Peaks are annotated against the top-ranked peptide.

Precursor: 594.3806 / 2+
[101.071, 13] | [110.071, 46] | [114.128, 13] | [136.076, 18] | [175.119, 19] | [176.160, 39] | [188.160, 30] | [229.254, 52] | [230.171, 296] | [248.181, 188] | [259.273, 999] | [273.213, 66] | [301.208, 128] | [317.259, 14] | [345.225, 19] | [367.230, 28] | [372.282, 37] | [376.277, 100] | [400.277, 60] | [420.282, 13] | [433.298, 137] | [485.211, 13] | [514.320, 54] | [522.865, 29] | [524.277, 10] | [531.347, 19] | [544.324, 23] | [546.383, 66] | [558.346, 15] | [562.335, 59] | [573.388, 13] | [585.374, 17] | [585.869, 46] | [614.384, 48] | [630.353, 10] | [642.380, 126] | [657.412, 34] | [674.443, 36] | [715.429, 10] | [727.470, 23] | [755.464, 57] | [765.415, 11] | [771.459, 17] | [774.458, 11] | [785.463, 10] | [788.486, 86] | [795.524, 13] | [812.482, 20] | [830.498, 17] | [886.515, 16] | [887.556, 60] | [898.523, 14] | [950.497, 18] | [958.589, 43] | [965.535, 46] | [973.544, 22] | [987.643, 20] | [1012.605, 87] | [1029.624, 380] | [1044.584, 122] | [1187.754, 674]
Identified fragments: {"y1 +K(+229.16)": 376.277, "y2 +G": 433.298, "y3 +I": 546.383, "y4 +Q": 674.443, "y5 +N": 788.486, "y6 +V": 887.556, "b1 +(+229.16)-A": 301.208, "b2 +V": 400.277, "b3 +N": 514.320, "b4 +Q": 642.380, "b5 +I": 755.464, "b6 +G": 812.482, "y4-17": 657.412, "y5-17": 771.459, "a1": 273.213, "a2": 372.282, "a4": 614.384, "a5": 727.470, "parent-18^2": 585.374, "parent-17^2": 585.869, "parent": 1187.754, "immonium Q": 101.071, "tag ion": 230.171}
First choice: (+229.16)-AVNQIGK(+229.16) - low; or (+229.16)-AVNQLGK(+229.16) - low
These differ only by I and L, which have the same mass.
Neutral mass: 1186.747 Da

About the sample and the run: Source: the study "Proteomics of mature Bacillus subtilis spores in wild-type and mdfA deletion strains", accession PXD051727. Taxon: Bacillus subtilis PY79. Recorded for this sample: strain: PY79; material: mature spores; extract: high pH reversed-phase peptide fraction; fraction: 5. Peptides were produced with trypsin as the protease. The experiment used Orbitrap Fusion as its mass spectrometer.